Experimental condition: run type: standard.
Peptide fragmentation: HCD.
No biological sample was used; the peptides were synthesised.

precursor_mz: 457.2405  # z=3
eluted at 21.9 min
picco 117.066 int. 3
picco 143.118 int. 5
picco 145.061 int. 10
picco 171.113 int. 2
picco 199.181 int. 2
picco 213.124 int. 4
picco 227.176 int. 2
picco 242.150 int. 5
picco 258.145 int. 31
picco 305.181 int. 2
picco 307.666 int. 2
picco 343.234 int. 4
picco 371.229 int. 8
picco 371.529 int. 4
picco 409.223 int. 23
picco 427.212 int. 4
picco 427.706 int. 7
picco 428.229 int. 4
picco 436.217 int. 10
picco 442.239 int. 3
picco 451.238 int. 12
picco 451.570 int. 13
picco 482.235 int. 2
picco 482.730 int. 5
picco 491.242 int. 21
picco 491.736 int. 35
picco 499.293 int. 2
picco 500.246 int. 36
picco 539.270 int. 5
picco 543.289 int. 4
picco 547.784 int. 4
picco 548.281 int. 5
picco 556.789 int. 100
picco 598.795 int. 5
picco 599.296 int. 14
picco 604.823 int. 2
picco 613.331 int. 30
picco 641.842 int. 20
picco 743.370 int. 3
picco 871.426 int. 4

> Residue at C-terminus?
Lysine (K)

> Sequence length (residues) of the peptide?
13 residues.

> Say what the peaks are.
305.18 → y3 +TGK
442.24 → y4 +H
543.29 → y5 +T
307.67 → y6^2 +A
743.37 → y7 +E
871.43 → y8 +Q
436.22 → y8^2
500.25 → y9^2 +Q
556.79 → y10^2 +L
371.53 → y10^3
613.33 → y11^2 +L
409.22 → y11^3
641.84 → y12^2 +G
428.23 → y12^3
145.06 → b2 +SG
258.15 → b3 +L
371.23 → b4 +L
499.29 → b5 +Q
427.21 → y8-H2O^2
427.71 → y8-NH3^2
491.24 → y9-H2O^2
491.74 → y9-NH3^2
547.78 → y10-H2O^2
548.28 → y10-NH3^2
604.82 → y11-NH3^2
117.07 → a2
343.23 → a4
451.24 → p-H2O^3
451.57 → p-NH3^3
143.12 → internal-GL-CO
171.11 → internal-GL
199.18 → internal-LL-CO
227.18 → internal-LL
242.15 → internal-LQ

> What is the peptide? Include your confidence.
SGLLQQEATHTGK
How sure: confident